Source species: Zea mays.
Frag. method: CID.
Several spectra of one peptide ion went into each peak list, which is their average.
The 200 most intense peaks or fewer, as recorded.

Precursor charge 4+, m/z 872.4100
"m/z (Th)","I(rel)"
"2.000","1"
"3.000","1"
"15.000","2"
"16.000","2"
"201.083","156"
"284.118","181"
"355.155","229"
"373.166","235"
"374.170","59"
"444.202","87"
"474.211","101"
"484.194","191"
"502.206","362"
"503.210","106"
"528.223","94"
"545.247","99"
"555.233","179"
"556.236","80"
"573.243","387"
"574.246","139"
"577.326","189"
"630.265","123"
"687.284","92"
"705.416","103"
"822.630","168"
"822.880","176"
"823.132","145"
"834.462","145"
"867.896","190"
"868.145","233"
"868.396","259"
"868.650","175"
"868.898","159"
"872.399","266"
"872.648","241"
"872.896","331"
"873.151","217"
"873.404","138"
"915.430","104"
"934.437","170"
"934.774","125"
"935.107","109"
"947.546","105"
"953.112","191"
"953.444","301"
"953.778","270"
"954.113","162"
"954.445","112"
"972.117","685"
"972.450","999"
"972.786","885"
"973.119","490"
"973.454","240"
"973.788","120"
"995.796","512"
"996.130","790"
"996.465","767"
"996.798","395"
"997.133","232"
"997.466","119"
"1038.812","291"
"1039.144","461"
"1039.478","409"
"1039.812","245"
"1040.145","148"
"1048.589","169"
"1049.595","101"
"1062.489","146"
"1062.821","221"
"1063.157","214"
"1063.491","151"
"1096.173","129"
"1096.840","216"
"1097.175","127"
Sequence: AETAEAGGGGGGAEEERPYEEYEVTIEKPYGLK (prob. 0.90)
Explained intensity: 84%
Cleavages seen: 12 of 32
What each peak is: [(201.083, "b2"), (284.118, "b3-18"), (355.155, "b4-18"), (373.166, "b4"), (374.170, "b4 iso1"), (474.211, "a5"), (484.194, "b5-18"), (502.206, "b5"), (503.210, "b5 iso1"), (545.247, "a6"), (555.233, "b6-18"), (556.236, "b6-18 iso1"), (573.243, "b6"), (574.246, "b6 iso1"), (577.326, "y5"), (630.265, "b7"), (687.284, "b8"), (705.416, "y6"), (834.462, "y7"), (867.896, "precursor-18(4+)"), (868.145, "precursor-17(4+)"), (868.396, "precursor-17(4+) iso1"), (868.650, "precursor-17(4+) iso2"), (868.898, "precursor-17(4+) iso3"), (872.399, "precursor(4+)"), (872.648, "precursor(4+) iso1"), (872.896, "precursor(4+) iso2"), (873.151, "precursor(4+) iso3"), (947.546, "y8"), (953.112, "y26(3+)"), (953.444, "y26(3+) iso1"), (953.778, "y26(3+) iso2"), (954.113, "y26(3+) iso3"), (972.117, "y27(3+)"), (972.450, "y27(3+) iso1"), (972.786, "y27(3+) iso2"), (973.119, "y27(3+) iso3"), (995.796, "y28(3+)"), (996.130, "y28(3+) iso1"), (996.465, "y28(3+) iso2"), (996.798, "y28(3+) iso3"), (1038.812, "y29(3+)"), (1039.144, "y29(3+) iso1"), (1039.478, "y29(3+) iso2"), (1039.812, "y29(3+) iso3"), (1048.589, "y9"), (1049.595, "y9 iso1"), (1062.489, "y30(3+)"), (1062.821, "y30(3+) iso1"), (1063.157, "y30(3+) iso2"), (1063.491, "y30(3+) iso3"), (1096.173, "y31(3+)")]